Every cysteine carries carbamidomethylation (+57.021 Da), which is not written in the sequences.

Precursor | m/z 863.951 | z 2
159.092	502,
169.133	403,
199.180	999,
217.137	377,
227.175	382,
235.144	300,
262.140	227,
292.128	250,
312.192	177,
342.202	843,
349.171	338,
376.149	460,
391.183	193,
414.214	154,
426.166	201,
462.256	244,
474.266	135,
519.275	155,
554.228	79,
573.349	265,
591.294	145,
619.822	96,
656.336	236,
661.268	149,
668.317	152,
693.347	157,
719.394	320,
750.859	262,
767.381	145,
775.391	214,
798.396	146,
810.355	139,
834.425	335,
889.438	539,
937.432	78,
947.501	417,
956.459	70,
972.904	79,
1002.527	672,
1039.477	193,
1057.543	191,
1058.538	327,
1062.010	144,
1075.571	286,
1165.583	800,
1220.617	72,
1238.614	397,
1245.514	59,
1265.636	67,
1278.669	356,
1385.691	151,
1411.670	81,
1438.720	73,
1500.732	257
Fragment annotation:
262.140 y2+
349.171 y3+
462.256 y4+
591.294 y5+
719.394 y6+
834.425 y7+
947.501 y8+
1075.571 y9+
1238.614 y10+
619.822 y10++
1385.691 y11+
693.347 y11++
1500.732 y12+
750.859 y12++
227.175 b2+
342.202 b3+
1265.636 b10+
1057.543 y9-H2O+
1058.538 y9-NH3+
1220.617 y10-H2O+
798.396 y13-H2O++
199.180 a2+
292.128 internal YQ
426.166 internal DFY
554.228 internal DFYQ
Sequences that fit:
1) LIDFYQLDKELSDK, 99%
Share of listed intensity explained: 50% | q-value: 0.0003 | Source protein: Complement C3 (LOC106569365, A0A1S3LZ12) | Precursor neutral mass: 1725.887 Da
Probable second peptide in the scan: VGMCLYLNSDVLGER, charge 2, m/z 863.42; its peaks: y4+ 474.266, y7+ 775.391, y8+ 889.438, y9+ 1002.527, y10+ 1165.583, y11+ 1278.669

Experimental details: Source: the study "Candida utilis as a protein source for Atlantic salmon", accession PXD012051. Source species: Salmo salar. Sample conditions: material: blood plasma. Cleaved with trypsin. Analysis was carried out on Q Exactive.